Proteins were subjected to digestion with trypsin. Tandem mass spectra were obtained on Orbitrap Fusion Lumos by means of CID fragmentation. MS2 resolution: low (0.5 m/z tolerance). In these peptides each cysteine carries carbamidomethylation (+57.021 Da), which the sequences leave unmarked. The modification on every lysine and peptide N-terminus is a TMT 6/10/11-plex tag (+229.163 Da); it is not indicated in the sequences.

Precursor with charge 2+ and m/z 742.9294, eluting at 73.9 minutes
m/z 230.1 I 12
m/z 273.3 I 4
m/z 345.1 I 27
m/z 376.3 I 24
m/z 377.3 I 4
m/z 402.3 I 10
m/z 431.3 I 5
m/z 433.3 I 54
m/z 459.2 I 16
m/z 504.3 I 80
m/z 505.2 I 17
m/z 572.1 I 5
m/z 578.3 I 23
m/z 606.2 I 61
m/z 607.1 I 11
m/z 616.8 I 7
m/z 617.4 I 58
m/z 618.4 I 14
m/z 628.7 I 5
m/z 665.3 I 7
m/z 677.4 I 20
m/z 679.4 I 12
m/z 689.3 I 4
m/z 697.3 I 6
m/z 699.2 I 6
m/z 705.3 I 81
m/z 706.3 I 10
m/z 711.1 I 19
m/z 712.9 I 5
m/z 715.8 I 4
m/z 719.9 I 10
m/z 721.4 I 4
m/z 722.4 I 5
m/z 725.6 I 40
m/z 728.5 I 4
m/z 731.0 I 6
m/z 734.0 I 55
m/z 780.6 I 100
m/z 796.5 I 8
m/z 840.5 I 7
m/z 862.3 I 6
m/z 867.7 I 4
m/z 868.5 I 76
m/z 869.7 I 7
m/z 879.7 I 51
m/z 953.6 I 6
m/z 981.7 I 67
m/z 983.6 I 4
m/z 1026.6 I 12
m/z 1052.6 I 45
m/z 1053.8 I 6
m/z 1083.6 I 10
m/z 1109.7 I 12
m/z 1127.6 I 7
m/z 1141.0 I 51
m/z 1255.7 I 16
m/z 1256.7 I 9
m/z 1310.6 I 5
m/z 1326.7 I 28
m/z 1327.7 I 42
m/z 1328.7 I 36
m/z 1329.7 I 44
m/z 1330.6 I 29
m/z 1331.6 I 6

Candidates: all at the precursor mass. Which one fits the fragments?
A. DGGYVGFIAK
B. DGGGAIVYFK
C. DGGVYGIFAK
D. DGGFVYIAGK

The answer is D. Matched fragment ions of the b and y series: 9 for A, 8 for B, 9 for C and 18 for D.

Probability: 99%
Ions assigned:
376.3,y1
433.3,y2
504.3,y3
617.4,y4
780.6,y5
879.7,y6
1026.6,y7
1083.6,y8
1141.0,y9
345.1,b1
402.3,b2
459.2,b3
606.2,b4
705.3,b5
868.5,b6
981.7,b7
1052.6,b8
1109.7,b9
431.3,a3
578.3,a4
677.4,a5
840.5,a6
953.6,a7
734.0,precursor-H2O++
377.3,y1 isotope
505.2,y3 isotope
607.1,b4 isotope
618.4,y4 isotope
706.3,b5 isotope